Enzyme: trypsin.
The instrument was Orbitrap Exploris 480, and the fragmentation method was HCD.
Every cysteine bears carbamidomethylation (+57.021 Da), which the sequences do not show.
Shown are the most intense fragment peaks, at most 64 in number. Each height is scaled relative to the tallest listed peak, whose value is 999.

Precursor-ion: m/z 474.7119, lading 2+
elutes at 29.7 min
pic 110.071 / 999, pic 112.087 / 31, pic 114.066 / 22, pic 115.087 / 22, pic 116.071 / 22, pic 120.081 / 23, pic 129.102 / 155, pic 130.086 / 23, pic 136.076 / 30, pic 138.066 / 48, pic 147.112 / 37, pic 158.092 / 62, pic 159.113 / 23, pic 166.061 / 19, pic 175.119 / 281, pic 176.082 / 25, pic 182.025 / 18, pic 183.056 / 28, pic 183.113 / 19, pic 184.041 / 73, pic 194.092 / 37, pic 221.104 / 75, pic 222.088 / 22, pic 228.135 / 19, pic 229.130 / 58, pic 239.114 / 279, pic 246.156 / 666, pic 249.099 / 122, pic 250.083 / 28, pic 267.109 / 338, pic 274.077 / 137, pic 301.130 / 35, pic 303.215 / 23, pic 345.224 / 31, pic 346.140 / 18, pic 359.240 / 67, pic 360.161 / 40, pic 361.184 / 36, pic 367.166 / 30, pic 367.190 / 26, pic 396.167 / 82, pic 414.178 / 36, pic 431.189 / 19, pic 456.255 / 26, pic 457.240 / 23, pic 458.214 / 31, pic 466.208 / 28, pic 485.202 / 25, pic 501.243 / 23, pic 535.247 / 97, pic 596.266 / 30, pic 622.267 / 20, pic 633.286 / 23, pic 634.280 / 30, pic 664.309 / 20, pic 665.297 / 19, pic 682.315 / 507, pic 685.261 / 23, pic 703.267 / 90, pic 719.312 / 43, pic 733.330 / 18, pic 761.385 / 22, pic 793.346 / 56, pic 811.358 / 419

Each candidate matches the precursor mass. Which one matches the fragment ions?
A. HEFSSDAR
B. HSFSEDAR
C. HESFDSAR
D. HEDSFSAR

HEFSSDAR, option A.

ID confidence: 99%
Explained peaks: y1 (175.12), y2 (246.16), y3 (361.18), y5 (535.25), y6 (682.32), y7 (811.36), b2 (267.11), b3 (414.18), b6 (703.27), y1-NH3 (158.09), y2-NH3 (229.13), y4-NH3 (431.19), y6-H2O (664.31), y7-H2O (793.35), b2-H2O (249.10), b3-H2O (396.17), b6-H2O (685.26), a2 (239.11), H immonium (110.07), R-NH3 immonium (112.09), F immonium (120.08)